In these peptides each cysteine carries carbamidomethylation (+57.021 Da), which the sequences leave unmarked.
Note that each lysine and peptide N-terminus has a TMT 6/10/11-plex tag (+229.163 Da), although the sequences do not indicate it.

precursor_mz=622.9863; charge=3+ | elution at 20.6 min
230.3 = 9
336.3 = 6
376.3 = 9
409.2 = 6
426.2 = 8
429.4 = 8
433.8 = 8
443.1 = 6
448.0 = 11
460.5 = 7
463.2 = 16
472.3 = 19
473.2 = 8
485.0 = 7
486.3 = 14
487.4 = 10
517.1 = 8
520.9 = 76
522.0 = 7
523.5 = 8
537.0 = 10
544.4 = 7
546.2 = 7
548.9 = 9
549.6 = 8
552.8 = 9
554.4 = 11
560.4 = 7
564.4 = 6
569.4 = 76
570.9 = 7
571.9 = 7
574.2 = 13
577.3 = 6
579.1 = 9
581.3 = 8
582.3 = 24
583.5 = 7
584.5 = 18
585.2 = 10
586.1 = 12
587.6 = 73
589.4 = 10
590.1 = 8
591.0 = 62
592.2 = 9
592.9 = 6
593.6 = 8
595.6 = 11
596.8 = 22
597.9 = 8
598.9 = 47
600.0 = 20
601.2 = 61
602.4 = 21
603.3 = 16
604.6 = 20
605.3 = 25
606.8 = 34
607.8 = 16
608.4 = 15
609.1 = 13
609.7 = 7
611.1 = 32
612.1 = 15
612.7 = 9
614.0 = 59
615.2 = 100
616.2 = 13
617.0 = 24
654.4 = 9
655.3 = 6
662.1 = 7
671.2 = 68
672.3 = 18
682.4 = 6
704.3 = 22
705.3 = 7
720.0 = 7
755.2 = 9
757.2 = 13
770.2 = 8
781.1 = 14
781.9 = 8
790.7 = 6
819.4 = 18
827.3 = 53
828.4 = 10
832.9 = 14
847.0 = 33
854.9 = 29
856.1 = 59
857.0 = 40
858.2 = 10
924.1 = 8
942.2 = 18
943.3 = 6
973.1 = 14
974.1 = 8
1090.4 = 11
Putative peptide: GAAGEPGRDGVPGGPGMR
Probability: 99%
Not ruled out: none found
Calculated mass: 1865.9369 Da; Precursor neutral mass: 1865.937 Da; Order not shown by the fragments: G1-A2, P6-R8, P15-M17
Ion assignments:
615.2 b5+
520.9 b9++
671.2 y7+
827.3 y9+
598.9 b11++
847.0 b17++
617.0 precursor-H2O+++
704.3 b14++
672.3 y7+ M+1
942.2 y10+
486.3 b4+
574.2 y6+
616.2 b5+ M+1
828.4 y9+ M+1
755.2 y16++
549.6 y11++ or b10++
781.9 b16++ or y17-H2O++
517.1 y5+
770.2 y8+
429.4 b3+
720.0 y15++
336.3 y7++
443.1 y4-NH3+
943.3 y10+ M+1

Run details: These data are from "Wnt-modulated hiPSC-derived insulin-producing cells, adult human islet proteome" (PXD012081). Species of origin: Homo sapiens. Conditions of this sample: run type: fraction series; material: hiPSC-derived pancreatic endocrine cells and adult pancreatic islets (mixed in TMT pool); extract: basic pH reversed-phase peptide fraction. Proteins were cut into peptides with trypsin. Instrument = Orbitrap Fusion; fragmentation = CID. Low-resolution MS/MS; allow 0.5 m/z on fragment masses.